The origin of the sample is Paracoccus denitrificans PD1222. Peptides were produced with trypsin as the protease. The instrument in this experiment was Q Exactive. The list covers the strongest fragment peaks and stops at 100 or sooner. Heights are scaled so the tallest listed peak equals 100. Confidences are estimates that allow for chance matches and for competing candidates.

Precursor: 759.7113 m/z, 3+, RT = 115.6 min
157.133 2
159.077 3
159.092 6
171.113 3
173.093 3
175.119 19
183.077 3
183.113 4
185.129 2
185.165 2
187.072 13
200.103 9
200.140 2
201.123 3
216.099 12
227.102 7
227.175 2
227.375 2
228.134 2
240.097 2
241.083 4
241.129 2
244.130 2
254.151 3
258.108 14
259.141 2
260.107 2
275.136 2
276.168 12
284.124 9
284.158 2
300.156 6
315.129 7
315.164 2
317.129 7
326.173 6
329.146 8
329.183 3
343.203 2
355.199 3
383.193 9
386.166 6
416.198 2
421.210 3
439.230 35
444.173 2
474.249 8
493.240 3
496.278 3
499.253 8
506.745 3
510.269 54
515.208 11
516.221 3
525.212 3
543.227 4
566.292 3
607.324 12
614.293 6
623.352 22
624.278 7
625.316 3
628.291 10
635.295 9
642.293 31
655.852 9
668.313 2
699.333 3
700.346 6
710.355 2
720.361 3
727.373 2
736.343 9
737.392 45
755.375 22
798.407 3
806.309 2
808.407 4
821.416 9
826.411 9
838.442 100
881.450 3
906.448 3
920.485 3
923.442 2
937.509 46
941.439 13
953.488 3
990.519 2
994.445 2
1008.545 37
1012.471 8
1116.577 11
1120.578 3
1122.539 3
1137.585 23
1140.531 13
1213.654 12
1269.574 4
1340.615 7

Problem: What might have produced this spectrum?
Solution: AGMGPEVLADAQEAVTNIAYTR
Confidence: high

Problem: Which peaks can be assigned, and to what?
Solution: 157.133 = internal-LA-CO; 159.077 = internal-AD-CO; 171.113 = internal-AV; 175.119 = y1; 183.113 = internal-VT-H2O; 185.129 = internal-LA; 187.072 = internal-AD; 200.103 = internal-AQ; 200.140 = internal-NI-CO; 201.123 = internal-VT; 216.099 = internal-TN; 227.102 = internal-PE; 228.134 = internal-NI; 240.097 = internal-QE-H2O; 258.108 = internal-QE; 259.141 = y2-NH3; 260.107 = b3; 276.168 = y2; 284.124 = internal-GPE; 300.156 = internal-LAD; 315.129 = internal-DAQ; 315.164 = internal-VTN; 317.129 = b4; 326.173 = internal-PEV; 329.146 = internal-AQE; 329.183 = internal-TNI; 383.193 = internal-GPEV; 386.166 = internal-ADAQ; 439.230 = y3; 444.173 = internal-DAQE; 493.240 = y4-NH3; 510.269 = y4; 525.212 = b6-H2O; 543.227 = b6; 614.293 = a7; 623.352 = y5; 624.278 = b7-H2O; 625.316 = internal-PEVLAD; 642.293 = b7; 720.361 = y6-NH3; 737.392 = y6; 755.375 = b8; 808.407 = b9-H2O; 821.416 = y7-NH3; 826.411 = b9; 838.442 = y7; 920.485 = y8-NH3; 923.442 = b10-H2O; 937.509 = y8; 941.439 = b10; 1008.545 = y9; 1012.471 = b11; 1120.578 = y10-NH3; 1122.539 = b12-H2O; 1137.585 = y10; 1140.531 = b12; 1269.574 = b13; 1340.615 = b14

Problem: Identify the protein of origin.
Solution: Aminopyrimidine aminohydrolase (Pden_0035, A1AY08), residues 97 to 118.